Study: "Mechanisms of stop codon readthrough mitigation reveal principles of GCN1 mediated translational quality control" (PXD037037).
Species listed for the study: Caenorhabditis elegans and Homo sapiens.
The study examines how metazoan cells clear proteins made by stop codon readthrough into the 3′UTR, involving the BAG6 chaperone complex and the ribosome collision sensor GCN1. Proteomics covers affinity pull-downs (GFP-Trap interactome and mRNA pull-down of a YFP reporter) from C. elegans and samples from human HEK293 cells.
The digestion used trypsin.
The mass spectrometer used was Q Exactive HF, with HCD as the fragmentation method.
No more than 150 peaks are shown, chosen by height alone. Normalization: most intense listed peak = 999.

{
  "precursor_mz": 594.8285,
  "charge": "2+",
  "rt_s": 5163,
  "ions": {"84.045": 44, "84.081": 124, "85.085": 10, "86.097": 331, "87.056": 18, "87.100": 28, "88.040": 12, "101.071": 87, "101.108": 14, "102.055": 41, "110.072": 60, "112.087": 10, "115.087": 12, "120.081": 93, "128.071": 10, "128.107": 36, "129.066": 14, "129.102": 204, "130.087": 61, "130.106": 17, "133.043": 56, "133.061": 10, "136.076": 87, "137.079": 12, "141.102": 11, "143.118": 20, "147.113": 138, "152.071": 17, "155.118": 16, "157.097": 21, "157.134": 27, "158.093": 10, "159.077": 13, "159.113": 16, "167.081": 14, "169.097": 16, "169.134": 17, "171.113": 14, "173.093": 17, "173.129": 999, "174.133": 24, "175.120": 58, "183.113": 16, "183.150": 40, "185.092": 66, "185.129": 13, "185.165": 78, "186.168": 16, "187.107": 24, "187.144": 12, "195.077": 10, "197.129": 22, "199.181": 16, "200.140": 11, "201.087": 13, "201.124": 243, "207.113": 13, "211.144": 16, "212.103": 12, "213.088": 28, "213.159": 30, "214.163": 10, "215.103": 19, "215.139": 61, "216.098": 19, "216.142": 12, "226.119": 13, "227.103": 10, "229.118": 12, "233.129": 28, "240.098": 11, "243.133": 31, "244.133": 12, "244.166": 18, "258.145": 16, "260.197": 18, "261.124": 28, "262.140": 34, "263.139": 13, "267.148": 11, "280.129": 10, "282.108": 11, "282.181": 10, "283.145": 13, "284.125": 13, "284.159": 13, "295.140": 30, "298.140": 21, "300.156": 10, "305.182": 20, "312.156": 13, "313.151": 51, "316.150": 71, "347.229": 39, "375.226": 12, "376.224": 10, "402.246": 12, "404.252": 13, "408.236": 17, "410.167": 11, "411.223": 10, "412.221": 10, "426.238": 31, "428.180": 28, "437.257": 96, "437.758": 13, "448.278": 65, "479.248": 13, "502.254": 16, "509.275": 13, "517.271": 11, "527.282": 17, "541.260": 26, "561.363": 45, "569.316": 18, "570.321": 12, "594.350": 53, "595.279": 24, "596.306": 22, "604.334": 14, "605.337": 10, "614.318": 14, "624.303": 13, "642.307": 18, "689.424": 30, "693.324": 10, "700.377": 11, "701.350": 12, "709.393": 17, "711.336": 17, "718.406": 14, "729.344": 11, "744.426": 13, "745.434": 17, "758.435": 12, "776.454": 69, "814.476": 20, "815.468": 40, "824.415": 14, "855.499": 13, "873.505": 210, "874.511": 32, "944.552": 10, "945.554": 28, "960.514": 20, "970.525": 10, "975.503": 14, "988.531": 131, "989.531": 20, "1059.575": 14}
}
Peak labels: y1 +K (147.113) | y2 +I (260.197) | y3 +S (347.229) | y4 +T (448.278) | y5 +L (561.363) | y6 +Q (689.424) | y7 +S (776.454) | y8 +P (873.505) | y8^2+ (437.257) | y9 +D (988.531) | b2 +TV (201.124) | b3 +D (316.150) | y1-H2O (129.102) | y1-NH3 (130.087) | y7-H2O (758.435) | y8-H2O (855.499) | y9-H2O (970.525) | b2-H2O (183.113) | b3-H2O (298.140) | b8-H2O (824.415) | a2 (173.129) | int(PS-CO) (157.097) | int(PS-H2O) (167.081) | int(PS) (185.092) | int(VD-CO) (187.107) | int(LT-CO) (187.144) | int(LT-H2O) (197.129) | int(DP) (213.088) | int(VD) (215.103) | int(LT) (215.139) | int(SQ) (216.098) | int(PSQ-H2O) (295.140) | int(VDP) (312.156) | int(PSQ) (313.151) | int(PSQL) (426.238) | int(DPSQ) (428.180) | int(PSQLT) (527.282) | int(PSQLTS) (614.318) | imm(Q-NH3) (84.045) | imm(K-NH3) (84.081) | imm(L/I) (86.097) | imm(D) (88.040) | imm(Q) (101.071) | imm(K) (101.108) | imm(K-NH3) M+1 (85.085) | imm(L/I) M+1 (87.100) | y1-H2O M+1 (130.106) | a2 M+1 (174.133) | int(LT) M+1 (216.142) | y8^2+ M+1 (437.758) | y8 M+1 (874.511) | y9 M+1 (989.531)
Candidates:
1. TVDPSQLTSIK, 99%
Modified residues: none
Molecular formula: C51H89N13O19
Monoisotopic mass: 1187.6398 Da
Intensity explained: 66%
Cleavages seen: 9 of 10
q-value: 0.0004
Protein: Small ribosomal subunit protein eS17 (rps-17, O01692)
Position in protein: 90-100
Organism: Caenorhabditis elegans
Neutral mass: 1187.642 Da